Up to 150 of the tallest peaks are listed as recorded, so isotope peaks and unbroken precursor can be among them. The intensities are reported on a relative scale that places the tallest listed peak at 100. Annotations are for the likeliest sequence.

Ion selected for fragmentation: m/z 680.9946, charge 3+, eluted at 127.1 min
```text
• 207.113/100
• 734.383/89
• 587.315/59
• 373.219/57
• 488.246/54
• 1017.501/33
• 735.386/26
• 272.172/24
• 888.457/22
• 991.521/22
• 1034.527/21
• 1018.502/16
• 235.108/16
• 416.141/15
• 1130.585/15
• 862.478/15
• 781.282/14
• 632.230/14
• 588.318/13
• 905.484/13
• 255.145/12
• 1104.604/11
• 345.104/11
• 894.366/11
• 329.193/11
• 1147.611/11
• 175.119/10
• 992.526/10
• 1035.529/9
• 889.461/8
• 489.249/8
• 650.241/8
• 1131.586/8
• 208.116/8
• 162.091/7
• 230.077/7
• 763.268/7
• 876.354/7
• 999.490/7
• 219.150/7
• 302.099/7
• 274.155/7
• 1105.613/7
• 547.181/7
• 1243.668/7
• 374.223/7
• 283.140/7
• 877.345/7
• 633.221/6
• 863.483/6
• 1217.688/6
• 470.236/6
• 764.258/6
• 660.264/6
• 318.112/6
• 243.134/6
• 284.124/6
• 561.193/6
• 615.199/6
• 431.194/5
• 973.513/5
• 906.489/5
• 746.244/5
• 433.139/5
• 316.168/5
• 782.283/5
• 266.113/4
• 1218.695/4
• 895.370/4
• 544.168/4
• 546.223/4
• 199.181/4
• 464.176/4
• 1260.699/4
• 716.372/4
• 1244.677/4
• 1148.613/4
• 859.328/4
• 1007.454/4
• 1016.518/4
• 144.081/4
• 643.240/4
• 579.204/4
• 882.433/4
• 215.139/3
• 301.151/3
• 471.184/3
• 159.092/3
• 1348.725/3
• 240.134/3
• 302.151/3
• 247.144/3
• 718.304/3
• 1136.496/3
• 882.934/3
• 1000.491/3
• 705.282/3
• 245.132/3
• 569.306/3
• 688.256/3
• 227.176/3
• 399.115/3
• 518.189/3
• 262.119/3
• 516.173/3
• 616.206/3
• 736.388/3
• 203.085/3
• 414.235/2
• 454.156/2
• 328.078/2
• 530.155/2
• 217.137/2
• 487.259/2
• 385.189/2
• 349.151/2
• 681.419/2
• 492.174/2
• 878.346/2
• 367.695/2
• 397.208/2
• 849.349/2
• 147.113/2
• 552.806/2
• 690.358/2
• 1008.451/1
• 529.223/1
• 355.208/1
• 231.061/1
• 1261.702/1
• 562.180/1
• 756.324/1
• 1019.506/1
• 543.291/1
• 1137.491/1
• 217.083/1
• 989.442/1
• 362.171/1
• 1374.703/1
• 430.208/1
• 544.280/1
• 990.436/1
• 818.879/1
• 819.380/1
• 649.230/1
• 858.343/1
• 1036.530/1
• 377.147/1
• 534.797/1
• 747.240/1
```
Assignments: 175.119 = y1 +R; 272.172 = y2 +P; 373.219 = y3 +T; 488.246 = y4 +D; 587.315 = y5 +V; 734.383 = y6 +F; 367.695 = y6(2+); 905.484 = y7 +K[Carbamyl]; 1034.527 = y8 +E; 1147.611 = y9 +I; 1260.699 = y10 +L; 235.108 = b2 +SF; 349.151 = b3 +N; 464.176 = b4 +D; 579.204 = b5 +D; 650.241 = b6 +A; 781.282 = b7 +M; 894.366 = b8 +L; 1007.454 = b9 +I; 1136.496 = b10 +E; 255.145 = y2-NH3; 355.208 = y3-H2O; 470.236 = y4-H2O; 569.306 = y5-H2O; 716.372 = y6-H2O; 888.457 = y7-NH3; 1016.518 = y8-H2O; 1017.501 = y8-NH3; 1130.585 = y9-NH3; 1243.668 = y10-NH3; 1374.703 = y11-NH3; 561.193 = b5-H2O; 562.180 = b5-NH3; 632.230 = b6-H2O; 633.221 = b6-NH3; 763.268 = b7-H2O; 764.258 = b7-NH3; 876.354 = b8-H2O; 877.345 = b8-NH3; 989.442 = b9-H2O; 207.113 = a2; 199.181 = internal LI-CO; 203.085 = internal AM; 215.139 = internal IE-CO; 217.083 = internal DT; 217.137 = internal ML-CO; 219.150 = internal FV-CO; 227.176 = internal LI; 230.077 = internal ND; 231.061 = internal DD; 243.134 = internal IE; 245.132 = internal ML; 247.144 = internal FV; 262.119 = internal FN; 283.140 = internal EK[Carbamyl]-H2O; 301.151 = internal EK[Carbamyl]; 302.099 = internal DDA; 316.168 = internal AML; 318.112 = internal DAM; 345.104 = internal NDD; 362.171 = internal FVD; 377.147 = internal FND; 414.235 = internal IEK[Carbamyl]; 416.141 = internal NDDA; 431.194 = internal DAML; 433.139 = internal DDAM; 487.259 = internal MLIE; 492.174 = internal FNDD; 208.116 = a2 13C; 374.223 = y3 13C; 489.249 = y4 13C; 588.318 = y5 13C; 735.386 = y6 13C; 736.388 = y6 13C2; 782.283 = b7 13C; 878.346 = b8-NH3 13C; 889.461 = y7-NH3 13C; 895.370 = b8 13C; 906.489 = y7 13C; 1008.451 = b9 13C; 1018.502 = y8-NH3 13C; 1019.506 = y8-NH3 13C2; 1035.529 = y8 13C; 1036.530 = y8 13C2; 1131.586 = y9-NH3 13C; 1137.491 = b10 13C; 1148.613 = y9 13C; 1244.677 = y10-NH3 13C; 1261.702 = y10 13C
Ranking:
1) SFNDDAMLIEK[Carbamyl]FVDTPR	90%
PTMs: carbamylation on K11; Precursor mass error: -0.1 ppm; Bond coverage: 15 of 16; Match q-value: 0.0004; From protein: Methylcrotonoyl-CoA carboxylase subunit alpha, mitochondrial (MCCC1, Q96RQ3); Location: 238-254; Order not fixed by the main ion series: S1-F2

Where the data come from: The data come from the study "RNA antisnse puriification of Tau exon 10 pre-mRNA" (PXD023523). The sample is from Homo sapiens. The sample: strain: SH-SY5Y; material: cells; genotype: stably expressing Tau minigene; treatment: Tau minigene pre-mRNA probe pull-down; extract: RNA antisense purification after UV crosslinking. For digestion, trypsin was used. The spectra come from Q Exactive HF, and fragmentation was by HCD.